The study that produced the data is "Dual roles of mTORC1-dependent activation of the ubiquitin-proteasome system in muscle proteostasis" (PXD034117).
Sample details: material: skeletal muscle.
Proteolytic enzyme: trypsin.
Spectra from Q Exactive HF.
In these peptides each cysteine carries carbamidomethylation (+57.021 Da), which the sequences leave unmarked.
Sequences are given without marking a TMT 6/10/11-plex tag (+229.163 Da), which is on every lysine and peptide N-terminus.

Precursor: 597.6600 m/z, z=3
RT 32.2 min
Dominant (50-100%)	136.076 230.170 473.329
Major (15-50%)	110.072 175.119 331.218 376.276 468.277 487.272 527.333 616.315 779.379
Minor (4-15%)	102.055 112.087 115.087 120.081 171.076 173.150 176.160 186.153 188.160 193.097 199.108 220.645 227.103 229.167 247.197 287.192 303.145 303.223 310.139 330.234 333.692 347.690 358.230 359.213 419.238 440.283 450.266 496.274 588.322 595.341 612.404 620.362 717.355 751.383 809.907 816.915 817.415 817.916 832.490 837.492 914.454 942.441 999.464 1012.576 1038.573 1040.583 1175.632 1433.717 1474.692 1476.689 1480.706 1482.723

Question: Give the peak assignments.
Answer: 102.06 = immonium E | 112.09 = immonium R-NH3 | 136.08 = immonium Y | 230.17 = tag ion | 330.23 = a1 | 358.23 = b1 | 376.28 = y1 | 473.33 = y2 | 487.27 = b2 | 588.32 = y7^2 | 612.40 = y3-NH3 | 616.32 = b3 | 751.38 = a4 | 779.38 = b4 | 832.49 = y5-NH3 | 942.44 = b5 | 999.46 = b6 | 1012.58 = y6 | 1175.63 = y7 | 1433.72 = y9

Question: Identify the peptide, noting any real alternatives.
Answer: {"QEEYYGYRPK": "high, 90%"}

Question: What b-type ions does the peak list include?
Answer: b1, b2, b3, b4, b5 and b6.